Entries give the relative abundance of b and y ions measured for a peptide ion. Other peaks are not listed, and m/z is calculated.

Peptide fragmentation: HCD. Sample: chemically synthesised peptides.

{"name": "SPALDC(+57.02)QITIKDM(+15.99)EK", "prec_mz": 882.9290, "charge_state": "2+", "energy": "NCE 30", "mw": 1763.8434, "mz_array": [147.113,185.092,256.129,276.155,369.213,423.191,484.240,538.218,641.312,666.313,698.826,755.368,772.329,779.397,790.887,839.413,880.444,885.413,993.529,1099.545,1121.587,1281.618,1342.667,1396.645,1580.766], "intensity_array": [4,33,100,4,25,25,42,25,17,50,8,25,21,21,12,25,50,25,33,4,4,25,12,29,8], "ion": ["y1","b2","b3","y2","b4","y3","b5","y4","y10 2+","y5","y11 2+","y12 2+","b7","y6","y13 2+","y14 2+","y7","b8","y8","b10","y9","y10","b12","y11","y13"]}

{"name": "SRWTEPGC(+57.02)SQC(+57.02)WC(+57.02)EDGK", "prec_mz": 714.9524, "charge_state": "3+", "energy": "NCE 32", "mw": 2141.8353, "mz_array": [147.113,204.134,244.140,319.161,379.185,407.696,448.204,477.676,487.711,531.267,608.234,660.310,665.236,675.272,742.274,794.314,814.384,954.344,974.415,1061.447,1082.403,1169.435,1189.505,1329.466,1349.536,1386.487], "intensity_array": [8,26,7,21,2,4,15,2,10,10,41,100,1,3,15,31,31,34,10,5,6,14,7,2,3,2], "ion": ["y1","y2","b2","y3","b6 2+","b7 2+","y4","y7 2+","b8 2+","b4","y5","b5","y10 2+","b11 2+","y12 2+","y6","b7","y7","b8","b9","y8","y9","b10","y10","b11","y11"]}

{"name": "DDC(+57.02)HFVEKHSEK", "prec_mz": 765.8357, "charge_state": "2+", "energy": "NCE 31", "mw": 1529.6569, "mz_array": [147.113,276.155,363.187,391.092,500.246,528.151,570.793,584.746,628.262,628.341,650.809,675.219,692.783,708.322,774.288,856.452,903.330,1003.521,1031.425,1140.580,1255.516,1384.559], "intensity_array": [11,12,53,8,45,45,36,4,7,24,100,45,58,36,31,45,31,67,18,15,7,3], "ion": ["y1","y2","y3","b3","y4","b4","y9 2+","b9 2+","b10 2+","y5","y10 2+","b5","b11 2+","y11 2+","b6","y7","b7","y8","b8","y9","b10","b11"]}

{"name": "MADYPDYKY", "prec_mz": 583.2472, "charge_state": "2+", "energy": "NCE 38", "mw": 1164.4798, "mz_array": [182.081,203.085,310.176,318.112,343.163,473.239,588.266,685.319,848.383,963.409,1034.447], "intensity_array": [11,58,75,100,5,43,11,59,23,6,8], "ion": ["y1","b2","y2","b3","y5 2+","y3","y4","y5","y6","y7","y8"]}

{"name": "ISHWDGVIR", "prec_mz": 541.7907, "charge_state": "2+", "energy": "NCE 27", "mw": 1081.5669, "mz_array": [175.119,201.123,288.203,338.182,441.733,444.293,485.249,524.262,559.320,639.289,745.399,795.378,882.458,908.462,969.490], "intensity_array": [4,3,1,15,100,11,50,6,18,3,38,2,6,1,3], "ion": ["y1","b2","y2","b3","y7 2+","y4","y8 2+","b4","y5","b5","y6","b7","y7","b8","y8"]}

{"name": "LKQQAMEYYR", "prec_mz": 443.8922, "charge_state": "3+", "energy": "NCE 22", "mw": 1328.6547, "mz_array": [175.119,242.186,249.655,251.126,285.174,315.648,338.182,350.694,370.245,381.168,415.215,416.687,498.303,501.246,544.745,569.341,608.793,630.288,700.381,761.329,829.424,832.366], "intensity_array": [8,6,4,7,14,2,17,6,3,11,6,2,6,60,4,26,41,100,7,34,4,5], "ion": ["y1","b2","b4 2+","y3 2+","b5 2+","y4 2+","y2","b6 2+","b3","y5 2+","b7 2+","y6 2+","b4","y3","y8 2+","b5","y9 2+","y4","b6","y5","b7","y6"]}

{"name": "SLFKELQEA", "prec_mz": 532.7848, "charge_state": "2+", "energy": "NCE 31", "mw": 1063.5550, "mz_array": [201.123,219.098,303.168,347.156,348.192,359.710,423.740,476.287,488.261,589.283,605.329,717.378,718.413,846.472,864.446,975.515], "intensity_array": [90,14,6,7,10,3,3,9,4,3,30,31,50,49,100,3], "ion": ["b2","y2","b5 2+","y3","b3","b6 2+","b7 2+","b4","b8 2+","y5","b5","y6","b6","b7","y7","b8"]}

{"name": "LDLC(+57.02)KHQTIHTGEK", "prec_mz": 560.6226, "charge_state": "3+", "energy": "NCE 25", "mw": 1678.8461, "mz_array": [147.113,229.118,286.145,434.225,448.226,457.241,502.233,525.770,555.292,571.283,589.817,623.822,669.833,684.367,726.375,767.387,783.888,785.415,913.474], "intensity_array": [20,33,4,14,13,6,9,13,57,19,16,4,41,7,100,22,94,17,4], "ion": ["y1","b2","y5 2+","y4","b7 2+","y8 2+","b4","y9 2+","b9 2+","y5","y10 2+","b10 2+","y11 2+","y6","y12 2+","b6","y13 2+","y7","y8"]}

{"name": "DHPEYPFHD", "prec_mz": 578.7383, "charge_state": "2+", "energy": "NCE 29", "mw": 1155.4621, "mz_array": [253.093,271.104,418.172,452.695,479.188,512.220,515.225,521.225,642.252,678.288,807.331,886.373,904.384], "intensity_array": [100,18,1,12,3,6,25,8,7,13,4,20,80], "ion": ["b2","y2","y3","y7 2+","b4","b8 2+","y4","y8 2+","b5","y5","y6","b7","y7"]}

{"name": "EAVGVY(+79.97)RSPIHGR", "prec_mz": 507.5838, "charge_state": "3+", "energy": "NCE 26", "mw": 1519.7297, "mz_array": [185.103,201.087,232.140,290.172,300.155,369.199,411.738,533.253,579.336,582.787,611.298,660.832,696.351], "intensity_array": [2,11,1,2,2,5,1,22,3,9,100,33,5], "ion": ["y3 2+","b2","y2","y5 2+","b3","y3","y7 2+","y8 2+","y5","y9 2+","y10 2+","y11 2+","y12 2+"]}

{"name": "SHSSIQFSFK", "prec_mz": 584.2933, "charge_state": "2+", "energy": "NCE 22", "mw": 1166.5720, "mz_array": [147.113,225.098,294.181,312.130,381.213,399.162,437.706,512.246,528.282,540.777,640.305,656.340,769.424,787.373,856.456,874.405,943.488,1021.474], "intensity_array": [9,100,5,20,5,6,1,5,7,23,4,7,8,4,28,3,89,5], "ion": ["y1","b2","y2","b3","y3","b4","b8 2+","b5","y4","y9 2+","b6","y5","y6","b7","y7","b8","y8","b9"]}

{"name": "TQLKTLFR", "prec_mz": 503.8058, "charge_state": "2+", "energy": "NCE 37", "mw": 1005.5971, "mz_array": [175.119,230.114,322.187,332.711,343.198,389.253,435.271,536.319,664.414,777.498,905.557], "intensity_array": [23,75,10,3,4,2,16,68,75,100,2], "ion": ["y1","b2","y2","y5 2+","b3","y6 2+","y3","y4","y5","y6","y7"]}

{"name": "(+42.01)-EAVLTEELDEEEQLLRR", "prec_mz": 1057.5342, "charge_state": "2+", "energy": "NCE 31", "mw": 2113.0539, "mz_array": [175.119,243.098,342.166,455.250,536.791,556.298,650.846,685.447,715.368,830.413,886.955,927.467,943.532,972.008,1072.575], "intensity_array": [33,36,53,24,100,13,16,10,21,8,7,13,8,36,22], "ion": ["y1","b2","b3","b4","y8 2+","b5","y10 2+","y5","y11 2+","y13 2+","y14 2+","b8","y7","y16 2+","y8"]}